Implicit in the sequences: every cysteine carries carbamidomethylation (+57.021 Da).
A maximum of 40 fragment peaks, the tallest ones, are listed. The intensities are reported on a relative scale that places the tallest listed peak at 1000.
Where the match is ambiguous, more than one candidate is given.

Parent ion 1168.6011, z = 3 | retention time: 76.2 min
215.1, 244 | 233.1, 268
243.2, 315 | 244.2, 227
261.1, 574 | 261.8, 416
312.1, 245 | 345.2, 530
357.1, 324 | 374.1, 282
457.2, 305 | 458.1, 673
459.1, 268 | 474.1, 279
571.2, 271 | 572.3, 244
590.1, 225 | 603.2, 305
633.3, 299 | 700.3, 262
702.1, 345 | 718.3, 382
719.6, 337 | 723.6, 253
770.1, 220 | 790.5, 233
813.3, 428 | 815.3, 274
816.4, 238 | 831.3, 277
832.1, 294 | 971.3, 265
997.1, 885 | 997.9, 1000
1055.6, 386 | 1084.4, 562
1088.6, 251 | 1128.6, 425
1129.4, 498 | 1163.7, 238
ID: EMLTDQILSAFFDTPIHVLWNQDRPFLTR
Match confidence: strong
Alternative assignments: none
Modified residues: none
Precursor error: +3.1 ppm
Share of listed intensity explained: 33%
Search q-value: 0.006
Organism: Bacillus subtilis
Neutral mass: 3502.781 Da
Annotated peaks:
997.1 y16(2+)
261.1 b2
1128.6 y18(2+) or y9-H2O
718.3 b6
457.2 b4-H2O
633.3 y5
374.1 b3
831.3 b7
233.1 a2
971.3 b17-H2O(2+)
700.3 b6-H2O
723.6 y11(2+)
590.1 b5

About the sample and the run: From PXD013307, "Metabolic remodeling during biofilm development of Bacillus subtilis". The sample derives from Bacillus subtilis subsp. subtilis NCIB 3610 = ATCC 6051 = DSM 10. Conditions of this sample: strain: NCIB 3610; material: pellicle biofilm cells; time: 28 h. Enzymatic digestion was performed using trypsin. Tandem mass spectra were obtained by HCD. Low-resolution MS/MS; allow 0.5 m/z on fragment masses.